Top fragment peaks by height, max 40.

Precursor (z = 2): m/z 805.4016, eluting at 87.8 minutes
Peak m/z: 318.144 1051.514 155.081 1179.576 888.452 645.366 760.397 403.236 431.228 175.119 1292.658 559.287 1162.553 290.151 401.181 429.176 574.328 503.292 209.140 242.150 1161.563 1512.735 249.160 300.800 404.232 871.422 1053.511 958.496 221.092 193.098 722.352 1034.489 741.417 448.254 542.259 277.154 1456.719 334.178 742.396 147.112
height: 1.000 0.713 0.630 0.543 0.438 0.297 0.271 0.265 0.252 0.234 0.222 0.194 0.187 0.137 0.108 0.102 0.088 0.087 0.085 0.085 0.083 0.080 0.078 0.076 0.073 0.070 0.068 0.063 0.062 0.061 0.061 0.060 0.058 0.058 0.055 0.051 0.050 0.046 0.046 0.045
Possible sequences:
- PGYLQYQDAANTLR, 0.99
Explained intensity: 88% | Bonds covered: 11 of 13 | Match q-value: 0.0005 | Species: Rattus norvegicus
Peaks accounted for: {"b(2)": 155.081, "y(1)": 175.119, "int(GY-28)": 193.098, "int(GY)": 221.092, "int(LQ)": 242.150, "int(YL-28)": 249.160, "int(YL)": 277.154, "a(3)": 290.151, "b(3)": 318.144, "int(GYL)": 334.178, "a(4)": 403.236, "b(4)": 431.228, "y(4)": 503.292, "b(5)-17": 542.259, "b(5)": 559.287, "y(5)": 574.328, "y(6)": 645.366, "b(6)": 722.352, "y(7)": 760.397, "y(8)-17": 871.422, "y(8)": 888.452, "y(9)-17": 1034.489, "y(9)": 1051.514, "y(10)-18": 1161.563, "y(10)-17": 1162.553, "y(10)": 1179.576, "y(11)": 1292.658, "y(13)": 1512.735}

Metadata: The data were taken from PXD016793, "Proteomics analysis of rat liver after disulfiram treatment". Sample organism: Rattus norvegicus. The sample: strain: Sprague-Dawley; material: liver; treatment: disulfiram; dose: 100 mg/kg body weight; medium: standard diet; time: 12 weeks. Cleaved with trypsin. Instrument and fragmentation method: Q Exactive, HCD.